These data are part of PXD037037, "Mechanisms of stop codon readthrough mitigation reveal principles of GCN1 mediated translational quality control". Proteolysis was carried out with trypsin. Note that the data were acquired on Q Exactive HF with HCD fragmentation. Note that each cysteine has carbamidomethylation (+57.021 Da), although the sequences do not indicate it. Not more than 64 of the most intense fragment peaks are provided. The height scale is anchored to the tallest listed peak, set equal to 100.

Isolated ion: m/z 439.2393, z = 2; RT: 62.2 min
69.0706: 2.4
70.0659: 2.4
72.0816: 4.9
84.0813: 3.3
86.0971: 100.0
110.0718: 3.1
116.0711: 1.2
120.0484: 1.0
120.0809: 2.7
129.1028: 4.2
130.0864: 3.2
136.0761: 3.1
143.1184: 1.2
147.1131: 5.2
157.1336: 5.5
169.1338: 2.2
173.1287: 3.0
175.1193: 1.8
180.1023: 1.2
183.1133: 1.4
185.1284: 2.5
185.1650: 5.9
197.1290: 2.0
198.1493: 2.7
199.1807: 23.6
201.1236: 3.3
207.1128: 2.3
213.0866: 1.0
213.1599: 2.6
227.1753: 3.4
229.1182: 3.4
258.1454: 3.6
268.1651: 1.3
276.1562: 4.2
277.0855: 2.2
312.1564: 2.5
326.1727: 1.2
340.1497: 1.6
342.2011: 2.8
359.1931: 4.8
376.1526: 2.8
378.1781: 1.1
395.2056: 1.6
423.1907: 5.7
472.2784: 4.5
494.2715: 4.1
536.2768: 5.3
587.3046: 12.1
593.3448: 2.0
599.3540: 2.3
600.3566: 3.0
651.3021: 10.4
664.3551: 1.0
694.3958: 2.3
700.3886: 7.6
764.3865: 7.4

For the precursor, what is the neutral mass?
(m/z − 1.00728) × 2 = 876.464 Da.

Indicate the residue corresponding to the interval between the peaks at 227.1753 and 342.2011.
The difference is 115.0258, which corresponds to aspartate (D), residue mass 115.0269.

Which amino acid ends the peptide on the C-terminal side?
Lysine [K].

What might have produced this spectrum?
* ILDLM(ox)EK (99%)

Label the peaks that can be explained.
- y(1), 147.1131
- y(2), 276.1562
- y(3), 423.1907
- y(4), 536.2768
- y(5), 651.3021
- y(6), 764.3865
- b(2), 227.1753
- b(3), 342.2011
- y(1)-H2O, 129.1028
- y(1)-NH3, 130.0864
- y(2)-H2O, 258.1454
- y(3)-CH4SO, 359.1931
- y(4)-CH4SO, 472.2784
- y(5)-CH4SO, 587.3046
- y(6)-CH4SO, 700.3886
- a(2), 199.1807
- int LD-CO, 201.1236
- int LD, 229.1182
- int M(ox)E, 277.0855
- int DLM(ox), 376.1526
- K-NH3 immonium, 84.0813
- L/I immonium, 86.0971

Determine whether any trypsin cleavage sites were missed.
Missed sites: 0.